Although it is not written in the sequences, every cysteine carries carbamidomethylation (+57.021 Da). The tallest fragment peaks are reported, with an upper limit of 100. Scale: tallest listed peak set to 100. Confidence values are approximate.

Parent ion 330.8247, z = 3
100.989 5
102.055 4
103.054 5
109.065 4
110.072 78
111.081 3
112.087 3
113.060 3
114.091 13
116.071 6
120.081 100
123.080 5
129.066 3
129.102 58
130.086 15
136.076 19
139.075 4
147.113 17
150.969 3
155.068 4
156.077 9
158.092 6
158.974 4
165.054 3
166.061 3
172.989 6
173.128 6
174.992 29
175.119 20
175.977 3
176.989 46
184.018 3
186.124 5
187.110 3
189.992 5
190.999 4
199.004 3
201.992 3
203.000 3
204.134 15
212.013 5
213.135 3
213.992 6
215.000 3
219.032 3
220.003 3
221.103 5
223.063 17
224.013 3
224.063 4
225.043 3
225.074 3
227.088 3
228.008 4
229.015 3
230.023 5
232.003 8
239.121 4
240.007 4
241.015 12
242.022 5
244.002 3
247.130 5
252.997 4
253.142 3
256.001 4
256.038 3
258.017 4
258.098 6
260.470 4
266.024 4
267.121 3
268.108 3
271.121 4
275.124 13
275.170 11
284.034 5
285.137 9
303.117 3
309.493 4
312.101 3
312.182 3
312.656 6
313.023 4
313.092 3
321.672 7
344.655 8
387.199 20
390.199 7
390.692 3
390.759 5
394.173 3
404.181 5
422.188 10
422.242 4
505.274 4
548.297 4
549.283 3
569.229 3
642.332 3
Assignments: imm F = 120.08, imm H = 110.07, y1-H2O = 129.10, y1 = 147.11, y1-NH3 = 130.09, y2 = 204.13, y3 = 275.17, b3 = 422.19, b2 = 285.14, b3-H2O = 404.18, y2-H2O = 186.12, y5-CH4SO = 505.27, y4 = 422.24, prec-CH4SO+++ = 309.49, b6++ = 394.17, y2-NH3 = 187.11, y6-CH4SO = 642.33, b4 = 569.23, b2-H2O = 267.12
Rank 1: FHHM[Oxidation]FAGK [fairly high]
Molecular formula: C46H63N13O10S
Cleavages seen: 6 of 7
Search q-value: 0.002
Order not shown by the fragments: F1-H2

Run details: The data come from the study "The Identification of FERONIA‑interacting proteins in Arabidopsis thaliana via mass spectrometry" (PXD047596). This sample is of Arabidopsis thaliana origin. The protease here was trypsin. Run on Q Exactive HF-X, fragmented with HCD.